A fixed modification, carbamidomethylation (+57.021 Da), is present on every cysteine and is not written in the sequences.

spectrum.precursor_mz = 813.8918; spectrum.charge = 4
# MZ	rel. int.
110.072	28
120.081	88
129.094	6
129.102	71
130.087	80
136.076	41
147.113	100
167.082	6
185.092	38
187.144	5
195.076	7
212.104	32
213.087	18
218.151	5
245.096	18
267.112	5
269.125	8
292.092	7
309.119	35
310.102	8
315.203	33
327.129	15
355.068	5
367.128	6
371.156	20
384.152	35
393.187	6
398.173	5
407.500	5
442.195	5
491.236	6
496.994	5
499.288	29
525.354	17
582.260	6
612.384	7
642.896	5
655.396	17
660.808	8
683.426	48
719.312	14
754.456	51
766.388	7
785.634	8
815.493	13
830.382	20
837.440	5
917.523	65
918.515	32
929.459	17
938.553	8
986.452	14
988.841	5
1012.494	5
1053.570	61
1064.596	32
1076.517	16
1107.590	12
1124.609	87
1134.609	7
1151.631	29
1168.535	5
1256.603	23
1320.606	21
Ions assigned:
- 147.113: y1
- 218.151: y2
- 315.203: y3
- 499.288: y5
- 655.396: y6
- 754.456: y7
- 917.523: y8
- 1064.596: y9
- 1151.631: y10
- 213.087: b2
- 327.129: b3
- 384.152: b4
- 582.260: b6
- 719.312: b7
- 129.102: y1-H2O
- 130.087: y1-NH3
- 1134.609: y10-NH3
- 195.076: b2-H2O
- 309.119: b3-H2O
- 310.102: b3-NH3
- 367.128: b4-NH3
- 185.092: a2
- 212.104: internal PN
- 269.125: internal PNG
- 393.187: internal GPTH
- 398.173: internal SFY
- 110.072: immonium H
- 120.081: immonium F
- 136.076: immonium Y
Possible sequences:
#1 DPNGPTHSSTLFVRDDGSSMSFYVRPSPAK | 0.90
Chemical formula: C141H214N40O47S
Error: +2.3 ppm
Explained intensity: 63%
Backbone bonds with an ion: 14 of 29
Source protein: Telomeric repeat-binding factor 2-interacting protein 1 (TERF2IP, Q9NYB0)
Precursor neutral mass: 3251.538 Da

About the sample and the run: Sampled organism(s): Homo sapiens. Conditions of this sample: strain: HEK293T; material: cells; method: Q Exactive, data-dependent MS/MS. Proteins were cut into peptides with trypsin. Precursor fragmentation: HCD.